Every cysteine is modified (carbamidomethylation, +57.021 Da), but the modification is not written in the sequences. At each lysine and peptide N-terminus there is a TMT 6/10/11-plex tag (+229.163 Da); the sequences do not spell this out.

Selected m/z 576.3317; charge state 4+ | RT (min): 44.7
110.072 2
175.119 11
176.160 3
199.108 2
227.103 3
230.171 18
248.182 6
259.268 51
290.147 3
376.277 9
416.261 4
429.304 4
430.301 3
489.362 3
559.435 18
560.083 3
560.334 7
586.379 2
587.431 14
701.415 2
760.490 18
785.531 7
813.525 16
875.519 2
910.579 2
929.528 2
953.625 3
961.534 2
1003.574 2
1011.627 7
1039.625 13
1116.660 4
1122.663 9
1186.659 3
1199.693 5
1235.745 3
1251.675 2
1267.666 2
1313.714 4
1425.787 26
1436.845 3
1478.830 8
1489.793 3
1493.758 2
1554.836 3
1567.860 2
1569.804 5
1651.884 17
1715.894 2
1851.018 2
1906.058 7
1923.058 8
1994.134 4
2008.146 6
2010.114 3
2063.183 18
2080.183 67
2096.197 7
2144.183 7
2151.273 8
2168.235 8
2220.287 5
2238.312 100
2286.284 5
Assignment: KPEPEM(ox)LQDLKDR
How sure: secure
Elemental formula: C92[13C]12H175N22[15N]3O30S; Calculated mass: 2301.2971 Da; Matched intensity: 37%; Cleavages seen: 10 of 12; Protein's organism: Bacillus subtilis; Neutral mass: 2301.298 Da; Order not shown by the fragments: P2-E3, L10-K11
Peaks accounted for: y(10)-CH4SO+ at 1425.787, y(4)+ at 760.490, a(1)+ at 559.435, intact tag at 230.171, y(12)-CH4SO+ at 1651.884, b(3)+ at 813.525, b(1)+ at 587.431, b(5)+ at 1039.625, y(1)+ at 175.119, b(6)-CH4SO+ at 1122.663, b(9)-CH4SO+ at 1478.830, precursor-CH4SO++++ at 560.334, a(5)+ at 1011.627, a(3)+ at 785.531, y(8)-CH4SO+ at 1199.693, y(7)+ at 1116.660, y(2)+ at 290.147, y(10)+ at 1489.793, b(6)+ at 1186.659, b(7)-CH4SO+ at 1235.745, y(11)-CH4SO+ at 1554.836, y(5)+ at 875.519, y(6)+ at 1003.574, y(12)+ at 1715.894, b(4)+ at 910.579

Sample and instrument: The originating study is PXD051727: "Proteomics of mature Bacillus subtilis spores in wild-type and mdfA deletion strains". Sample species: Bacillus subtilis PY79. Conditions of this sample: strain: PY79; material: mature spores; extract: high pH reversed-phase peptide fraction; fraction: 4. Protease for the digest: trypsin. The mass spectrometer was Orbitrap Fusion.